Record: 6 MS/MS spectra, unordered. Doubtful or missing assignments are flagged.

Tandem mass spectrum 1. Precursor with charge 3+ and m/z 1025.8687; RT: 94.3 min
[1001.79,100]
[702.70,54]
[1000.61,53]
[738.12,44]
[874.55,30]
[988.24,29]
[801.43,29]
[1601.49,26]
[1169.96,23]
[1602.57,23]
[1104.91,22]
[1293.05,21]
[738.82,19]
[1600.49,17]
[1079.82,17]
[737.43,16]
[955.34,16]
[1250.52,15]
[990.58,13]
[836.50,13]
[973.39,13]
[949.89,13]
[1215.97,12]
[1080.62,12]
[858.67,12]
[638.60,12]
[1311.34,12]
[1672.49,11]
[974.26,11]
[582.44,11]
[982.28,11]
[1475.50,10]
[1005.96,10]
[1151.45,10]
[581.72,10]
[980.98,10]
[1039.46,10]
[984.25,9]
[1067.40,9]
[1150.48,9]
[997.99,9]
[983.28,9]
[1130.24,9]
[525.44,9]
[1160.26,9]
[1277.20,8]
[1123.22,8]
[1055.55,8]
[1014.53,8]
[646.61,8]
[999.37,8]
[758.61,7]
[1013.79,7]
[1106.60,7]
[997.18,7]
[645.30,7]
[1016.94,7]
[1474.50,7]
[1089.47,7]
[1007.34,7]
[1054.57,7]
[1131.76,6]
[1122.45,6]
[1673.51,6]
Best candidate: no peptide assigned
Neutral mass: 3074.584 Da

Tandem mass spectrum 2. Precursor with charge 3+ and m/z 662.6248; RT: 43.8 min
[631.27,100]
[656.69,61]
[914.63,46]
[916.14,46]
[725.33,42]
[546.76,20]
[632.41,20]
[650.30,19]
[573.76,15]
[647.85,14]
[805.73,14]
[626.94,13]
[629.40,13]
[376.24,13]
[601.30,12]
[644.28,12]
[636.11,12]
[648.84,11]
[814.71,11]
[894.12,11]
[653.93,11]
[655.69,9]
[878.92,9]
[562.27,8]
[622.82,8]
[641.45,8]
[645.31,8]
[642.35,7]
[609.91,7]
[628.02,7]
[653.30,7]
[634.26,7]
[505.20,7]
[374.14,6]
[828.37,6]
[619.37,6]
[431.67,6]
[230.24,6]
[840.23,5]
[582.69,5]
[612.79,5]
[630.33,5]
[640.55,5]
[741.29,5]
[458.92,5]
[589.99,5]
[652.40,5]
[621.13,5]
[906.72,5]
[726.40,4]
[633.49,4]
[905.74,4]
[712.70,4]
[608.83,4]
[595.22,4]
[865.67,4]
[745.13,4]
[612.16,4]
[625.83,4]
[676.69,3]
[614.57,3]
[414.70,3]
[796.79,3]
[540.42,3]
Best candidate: [+229.1629]-TC[+57.0215]NC[+57.0215]ETEDYGEK[+229.1629], carrying a sodium ion in place of a proton (+21.982 Da) at an undetermined site
Estimated confidence: fairly high
Source protein: Heterogeneous nuclear ribonucleoprotein U (Hnrnpu, Q8VEK3); Neutral mass: 1984.853 Da
Identified fragments: b8++ at 631.27, parent-H2O+++ at 656.69, y4 at 725.33, y7++ at 546.76, b11++ at 805.73, y1 at 376.24, b5 at 894.12, y3 at 562.27, y2 at 505.20, y11++ at 828.37, y4 iso1 at 726.40

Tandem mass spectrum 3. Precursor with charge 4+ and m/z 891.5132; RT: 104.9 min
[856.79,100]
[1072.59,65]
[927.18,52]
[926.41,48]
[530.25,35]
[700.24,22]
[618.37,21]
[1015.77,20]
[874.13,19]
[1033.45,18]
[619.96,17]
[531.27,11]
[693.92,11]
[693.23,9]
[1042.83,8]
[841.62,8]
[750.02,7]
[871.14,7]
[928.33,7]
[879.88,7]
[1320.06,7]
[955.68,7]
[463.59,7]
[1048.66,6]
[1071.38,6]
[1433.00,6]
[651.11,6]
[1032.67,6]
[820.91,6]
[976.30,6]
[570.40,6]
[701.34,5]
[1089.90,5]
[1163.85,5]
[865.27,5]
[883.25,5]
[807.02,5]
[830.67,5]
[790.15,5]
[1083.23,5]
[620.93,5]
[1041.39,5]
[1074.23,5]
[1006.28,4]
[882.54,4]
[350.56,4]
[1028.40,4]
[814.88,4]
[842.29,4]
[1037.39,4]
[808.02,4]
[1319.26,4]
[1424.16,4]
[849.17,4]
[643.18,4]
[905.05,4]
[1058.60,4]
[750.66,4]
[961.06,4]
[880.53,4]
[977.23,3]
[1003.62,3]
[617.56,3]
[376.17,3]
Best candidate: [+229.1629]-N[+0.9840]LISPDLGVVFLNVPENLK[+229.1629]DPEPNIK[+229.1629]
Estimated confidence: low
Other contenders: [+229.1629]-NLISPDLGVVFLN[+0.9840]VPENLK[+229.1629]DPEPNIK[+229.1629] (very low)
Neutral mass: 3562.024 Da
Identified fragments (top candidate): b14++ at 856.79, y6 at 926.41, y4 or y8++ at 700.24, y14++ at 1033.45, b10++ at 619.96, y13++ at 976.30, y15++ at 1089.90, b13++ at 807.02, b18++ at 1083.23, b20++ at 1319.26, b15++ at 905.05, y1 at 376.17

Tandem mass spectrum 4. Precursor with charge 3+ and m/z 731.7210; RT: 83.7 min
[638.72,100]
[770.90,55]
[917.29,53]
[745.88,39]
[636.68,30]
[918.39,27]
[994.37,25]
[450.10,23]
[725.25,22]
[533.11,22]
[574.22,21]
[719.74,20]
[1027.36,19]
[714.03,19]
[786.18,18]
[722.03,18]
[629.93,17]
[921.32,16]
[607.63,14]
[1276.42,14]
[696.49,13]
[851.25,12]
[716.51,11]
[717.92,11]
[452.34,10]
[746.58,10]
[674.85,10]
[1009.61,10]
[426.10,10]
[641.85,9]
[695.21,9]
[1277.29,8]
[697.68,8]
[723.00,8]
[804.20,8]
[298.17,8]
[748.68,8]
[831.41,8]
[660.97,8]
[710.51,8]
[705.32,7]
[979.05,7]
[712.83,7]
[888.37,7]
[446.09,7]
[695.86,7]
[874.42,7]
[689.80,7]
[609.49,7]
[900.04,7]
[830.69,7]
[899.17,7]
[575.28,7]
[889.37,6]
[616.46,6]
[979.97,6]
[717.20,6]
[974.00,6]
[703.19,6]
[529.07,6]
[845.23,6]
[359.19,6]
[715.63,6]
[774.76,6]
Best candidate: [+229.1629]-WLSTSIPEAQW[+3.9949]QSSLAR
Estimated confidence: fairly high
Monoisotopic mass: 2192.1429 Da; Mass error: -0.8 ppm; Matched intensity: 36%; Cleavages seen: 8 of 16; Source protein: Fatty acid synthase (Fasn, P19096); Neutral mass: 2192.141 Da
Identified fragments: y11++ at 638.72, b6 at 917.29, b6 iso1 at 918.39, y5 at 533.11, b5-H2O at 786.18, b9++ at 607.63, y11 at 1276.42, y7 at 851.25, y7++ at 426.10, y12++ at 695.21, y11 iso1 at 1277.29, b5 at 804.20, y4 at 446.09, b13++ at 874.42, b12++ at 830.69, b4 at 717.20, b2 at 529.07

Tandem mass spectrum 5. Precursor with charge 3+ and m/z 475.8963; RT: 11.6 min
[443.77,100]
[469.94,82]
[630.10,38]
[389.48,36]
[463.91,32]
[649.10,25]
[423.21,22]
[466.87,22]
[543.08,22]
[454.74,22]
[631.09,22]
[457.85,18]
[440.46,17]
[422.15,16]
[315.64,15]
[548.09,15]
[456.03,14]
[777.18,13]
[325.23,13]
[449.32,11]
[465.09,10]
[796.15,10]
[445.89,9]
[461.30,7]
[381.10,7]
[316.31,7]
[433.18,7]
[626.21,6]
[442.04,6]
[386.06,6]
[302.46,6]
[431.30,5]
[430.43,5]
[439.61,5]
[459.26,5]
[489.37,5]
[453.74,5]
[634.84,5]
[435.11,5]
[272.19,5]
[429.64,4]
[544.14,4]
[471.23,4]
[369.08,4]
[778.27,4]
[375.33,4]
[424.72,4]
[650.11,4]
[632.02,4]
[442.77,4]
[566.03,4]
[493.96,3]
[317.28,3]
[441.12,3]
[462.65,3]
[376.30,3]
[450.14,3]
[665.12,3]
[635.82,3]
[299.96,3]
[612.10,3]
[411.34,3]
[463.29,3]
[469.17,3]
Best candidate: [+229.1629]-SC[+57.0215]ATFSSSH[+57.0215]R
Estimated confidence: fairly high
Monoisotopic mass: 1424.6670 Da; Mass error: +0.1 ppm; Matched intensity: 38%; Cleavages seen: 6 of 9; Source protein: Protein transport protein Sec31A (Sec31a, Q3UPL0); Neutral mass: 1424.667 Da
Identified fragments: parent-H2O+++ at 469.94, y5 at 630.10, y6++ or b5-H2O++ at 389.48, b4 at 649.10, y4 at 543.08, y5++ at 315.64, b3 at 548.09, y3 at 456.03, y6 at 777.18, b5 at 796.15, y7++ at 439.61, y4 iso1 at 544.14, y2 at 369.08, y6 iso1 at 778.27, b4 iso1 at 650.11

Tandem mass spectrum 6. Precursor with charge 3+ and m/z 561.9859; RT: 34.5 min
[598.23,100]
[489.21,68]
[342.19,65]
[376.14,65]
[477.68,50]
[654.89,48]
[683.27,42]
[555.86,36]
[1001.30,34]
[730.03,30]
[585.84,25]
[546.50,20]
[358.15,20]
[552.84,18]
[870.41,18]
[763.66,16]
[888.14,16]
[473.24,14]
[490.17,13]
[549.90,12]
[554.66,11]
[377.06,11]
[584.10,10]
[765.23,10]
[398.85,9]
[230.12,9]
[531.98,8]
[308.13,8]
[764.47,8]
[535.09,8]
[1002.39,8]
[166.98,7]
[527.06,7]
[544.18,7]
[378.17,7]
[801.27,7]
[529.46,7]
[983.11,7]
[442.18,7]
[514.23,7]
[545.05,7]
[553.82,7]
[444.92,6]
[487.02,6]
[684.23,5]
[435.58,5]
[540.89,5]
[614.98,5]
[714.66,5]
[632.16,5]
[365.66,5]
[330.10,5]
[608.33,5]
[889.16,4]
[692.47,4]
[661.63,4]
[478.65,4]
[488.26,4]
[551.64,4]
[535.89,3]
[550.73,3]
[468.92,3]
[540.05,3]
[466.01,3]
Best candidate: [+229.1629]-AGEQDASIH[+57.0215]LK[+229.1629]
Estimated confidence: medium
Neutral mass: 1682.936 Da
Identified fragments: b9++ at 598.23, y2 at 489.21, y3++ at 342.19, y1 at 376.14, y6++ at 477.68, b10++ at 654.89, y3 at 683.27, parent-H2O+++ at 555.86, b8 at 1001.30, b5 at 730.03, b2 or y1-H2O at 358.15, b7 at 888.14, y2 iso1 at 490.17, y1 iso1 at 377.06, y4++ at 398.85, b4++ at 308.13, y7++ at 535.09, b8 iso1 at 1002.39, b6 at 801.27, y5++ at 442.18, b3 at 487.02, y3 iso1 at 684.23, b5++ at 365.66, a2 at 330.10, b7 iso1 at 889.16, y10++ at 692.47

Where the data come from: Species sampled: Mus musculus. Digestion was done with trypsin. Precursor fragmentation: CID. Low-resolution MS/MS; allow 0.5 m/z on fragment masses.